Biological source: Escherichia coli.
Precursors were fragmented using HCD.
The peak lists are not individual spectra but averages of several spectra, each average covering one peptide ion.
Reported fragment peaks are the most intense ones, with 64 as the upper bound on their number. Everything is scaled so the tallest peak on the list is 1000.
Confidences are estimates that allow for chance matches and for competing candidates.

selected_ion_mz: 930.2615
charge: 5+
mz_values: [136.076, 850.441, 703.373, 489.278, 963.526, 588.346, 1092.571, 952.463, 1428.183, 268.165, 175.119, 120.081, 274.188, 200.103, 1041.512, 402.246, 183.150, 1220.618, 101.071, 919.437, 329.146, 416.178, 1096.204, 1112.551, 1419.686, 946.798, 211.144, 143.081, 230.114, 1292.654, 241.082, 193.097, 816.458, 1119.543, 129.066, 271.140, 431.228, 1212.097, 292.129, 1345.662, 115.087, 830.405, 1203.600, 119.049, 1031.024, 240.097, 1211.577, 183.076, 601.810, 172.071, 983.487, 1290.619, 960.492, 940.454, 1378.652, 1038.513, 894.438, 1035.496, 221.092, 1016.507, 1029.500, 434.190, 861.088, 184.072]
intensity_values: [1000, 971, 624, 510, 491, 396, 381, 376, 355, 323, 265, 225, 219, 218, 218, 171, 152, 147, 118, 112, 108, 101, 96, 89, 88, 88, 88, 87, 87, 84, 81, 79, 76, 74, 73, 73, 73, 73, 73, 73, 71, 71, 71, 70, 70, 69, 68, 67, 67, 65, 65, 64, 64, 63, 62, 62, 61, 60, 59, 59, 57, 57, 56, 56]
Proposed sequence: SSTGTGGGQEQTITSTWTTLAHHGM[Oxidation]VIVPIGYAAQELFDVSQVR (confidence 90%)
Modified residues: oxidation on M25 | Explained intensity: 82% | Residues whose order the peaks leave open: S1-T5, G6-I27, P29-G31, Y32-A33
Explained peaks:
101.071 Q immonium
115.087 int(AA-CO)
120.081 F immonium
136.076 Y immonium
143.081 int(AA)
172.071 int(GGG)
175.119 y1+
183.150 int(PI-CO)
193.097 int(GY-CO)
200.103 int(AQ)
211.144 int(PI)
221.092 int(GY)
230.114 int(QT)
268.165 int(PIG)
271.140 int(AAQ)
274.188 y2+
292.129 int(GYA)
329.146 int(AQE)
402.246 y3+
416.178 b5-H2O+
431.228 int(PIGY)
434.190 b5+
489.278 y4+
588.346 y5+
601.810 y10-H2O++
703.373 y6+
850.441 y7+
919.437 b27+++
952.463 b28+++
963.526 y8+
1041.512 b31+++
1092.571 y9+
1119.543 b33+++
1203.600 y10-NH3+
1220.618 y10+
1378.652 b27++
1428.183 b28++